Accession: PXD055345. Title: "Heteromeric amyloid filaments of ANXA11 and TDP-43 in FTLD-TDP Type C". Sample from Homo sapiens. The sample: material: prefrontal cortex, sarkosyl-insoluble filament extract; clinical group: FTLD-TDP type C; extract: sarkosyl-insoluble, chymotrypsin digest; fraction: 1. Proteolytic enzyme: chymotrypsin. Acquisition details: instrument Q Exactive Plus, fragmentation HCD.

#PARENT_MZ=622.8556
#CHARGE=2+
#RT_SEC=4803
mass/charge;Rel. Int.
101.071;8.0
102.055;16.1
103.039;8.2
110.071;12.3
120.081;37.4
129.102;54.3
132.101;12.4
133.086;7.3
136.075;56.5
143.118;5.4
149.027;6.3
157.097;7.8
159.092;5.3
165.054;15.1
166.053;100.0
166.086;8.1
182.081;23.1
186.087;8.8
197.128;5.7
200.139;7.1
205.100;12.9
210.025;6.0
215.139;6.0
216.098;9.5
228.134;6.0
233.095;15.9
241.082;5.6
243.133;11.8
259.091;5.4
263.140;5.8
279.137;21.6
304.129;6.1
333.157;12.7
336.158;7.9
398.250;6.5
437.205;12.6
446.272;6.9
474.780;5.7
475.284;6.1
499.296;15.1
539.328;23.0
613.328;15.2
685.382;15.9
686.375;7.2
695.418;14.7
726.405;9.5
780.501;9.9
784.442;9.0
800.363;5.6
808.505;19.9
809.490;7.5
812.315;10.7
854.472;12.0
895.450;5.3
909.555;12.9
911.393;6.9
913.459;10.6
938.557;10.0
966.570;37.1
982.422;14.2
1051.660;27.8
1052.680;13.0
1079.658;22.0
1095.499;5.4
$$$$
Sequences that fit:
1) QLRPSLITGIM(ox), probability 0.95
Modified residues: oxidation on M11; Precursor error: +0.6 ppm; Intensity explained: 36%; Cleavages seen: 6 of 10; Protein: Glutathione S-transferase kappa 1 (GSTK1, Q9Y2Q3); Species: Homo sapiens; Observed mass: 1243.697 Da; Cleavage: one end was not made by the enzyme
Marked peaks:
ion	m/z
a1	101.07
y1-CH4SO	102.06
y1	166.05
y2-CH4SO	215.14
y2	279.14
y3	336.16
b3	398.25
y4	437.21
b8-H2O 2+	446.27
b9-H2O 2+	474.78
b9-H2O 2+ M+1	475.28
b6	695.42
b7	808.51
b8	909.56
b9	966.57
a10	1051.66
b10	1079.66